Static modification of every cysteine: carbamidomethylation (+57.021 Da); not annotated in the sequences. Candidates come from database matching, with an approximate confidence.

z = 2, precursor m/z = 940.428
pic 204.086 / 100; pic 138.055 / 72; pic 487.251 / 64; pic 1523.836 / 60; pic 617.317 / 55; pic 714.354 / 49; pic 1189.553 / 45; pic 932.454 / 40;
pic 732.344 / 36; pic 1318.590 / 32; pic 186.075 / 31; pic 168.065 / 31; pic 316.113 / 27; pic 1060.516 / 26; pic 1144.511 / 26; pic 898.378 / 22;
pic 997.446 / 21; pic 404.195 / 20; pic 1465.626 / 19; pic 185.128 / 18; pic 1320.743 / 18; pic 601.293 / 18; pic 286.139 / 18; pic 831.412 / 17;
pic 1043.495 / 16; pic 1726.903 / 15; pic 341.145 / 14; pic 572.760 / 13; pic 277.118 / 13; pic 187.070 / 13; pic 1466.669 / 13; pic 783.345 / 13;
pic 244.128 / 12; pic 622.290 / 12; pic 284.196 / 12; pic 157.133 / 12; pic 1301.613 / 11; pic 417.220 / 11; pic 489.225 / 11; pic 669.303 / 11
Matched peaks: 404.195 y3; 617.317 y5; 732.344 y6; 831.412 y7; 932.454 y8; 1060.516 y9; 1189.553 y10; 1318.590 y11; 286.139 b3; 1043.495 y9-NH3; 316.113 GEE internal
Rank 1: VGEEFEEQTVDGRPCK (almost certain)
Formula: C78H122N22O30S
Calculated mass: 1878.8418 Da
Bond coverage: 9 of 15
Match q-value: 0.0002
Protein match: Cellular retinoic acid-binding protein 2 (CRABP2, P29373)
Protein positions: 68-83
Protein's organism: Homo sapiens
Observed mass: 1878.841 Da
Order not shown by the fragments: V1-E3, E4-F5, G12-R13, P14-K16

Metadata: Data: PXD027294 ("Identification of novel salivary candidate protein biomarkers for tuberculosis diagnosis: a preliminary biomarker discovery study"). The origin of the sample is Homo sapiens. Recorded for this sample: material: saliva. Proteins were digested with trypsin. Setup: Q Exactive, HCD.